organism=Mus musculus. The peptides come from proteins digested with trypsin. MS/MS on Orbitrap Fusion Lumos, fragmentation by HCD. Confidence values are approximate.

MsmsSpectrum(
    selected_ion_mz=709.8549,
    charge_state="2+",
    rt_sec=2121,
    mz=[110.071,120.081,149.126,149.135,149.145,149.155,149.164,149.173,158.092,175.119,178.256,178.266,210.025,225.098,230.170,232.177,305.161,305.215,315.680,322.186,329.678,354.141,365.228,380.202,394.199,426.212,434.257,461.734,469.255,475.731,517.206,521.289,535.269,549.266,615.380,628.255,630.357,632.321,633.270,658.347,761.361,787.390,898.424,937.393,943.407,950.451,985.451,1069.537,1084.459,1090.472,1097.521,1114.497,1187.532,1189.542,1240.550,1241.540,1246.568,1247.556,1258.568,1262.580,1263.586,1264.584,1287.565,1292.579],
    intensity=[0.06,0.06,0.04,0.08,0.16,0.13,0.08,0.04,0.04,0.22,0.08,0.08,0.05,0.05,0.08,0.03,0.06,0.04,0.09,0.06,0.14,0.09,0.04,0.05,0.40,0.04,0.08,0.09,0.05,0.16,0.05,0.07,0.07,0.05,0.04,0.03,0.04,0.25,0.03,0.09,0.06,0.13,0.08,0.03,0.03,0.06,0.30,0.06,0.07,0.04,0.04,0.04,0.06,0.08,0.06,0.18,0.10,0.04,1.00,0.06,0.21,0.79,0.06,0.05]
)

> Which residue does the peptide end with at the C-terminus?
Residue: arginine (R).

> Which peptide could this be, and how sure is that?
[TMTpro]-ESHEYFFR, firm, 99%

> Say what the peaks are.
394.199 is b4++, 985.451 is y7, 632.321 is y4, 175.119 is y1, 475.731 is b5++, 787.390 is b4, 658.347 is b3, 354.141 is SHE internal, 898.424 is y6, 434.257 is b1, 521.289 is b2, 305.161 is y2-NH3, 761.361 is y5, 322.186 is y2, 110.071 is imm. H, 120.081 is imm. F, 950.451 is b5, 549.266 is b6++, 517.206 is SHEY internal, 469.255 is y3, 158.092 is y1-NH3, 1097.521 is b6, 305.215 is tag ion, 630.357 is a3

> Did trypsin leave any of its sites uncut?
No missed cleavages.

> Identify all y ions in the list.
y1, y2, y3, y4, y5, y6 and y7.

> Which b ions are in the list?
b1, b2, b3, b4, b5 and b6.

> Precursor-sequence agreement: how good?
With a calculated m/z of 709.8548, the error comes to +0.1 ppm.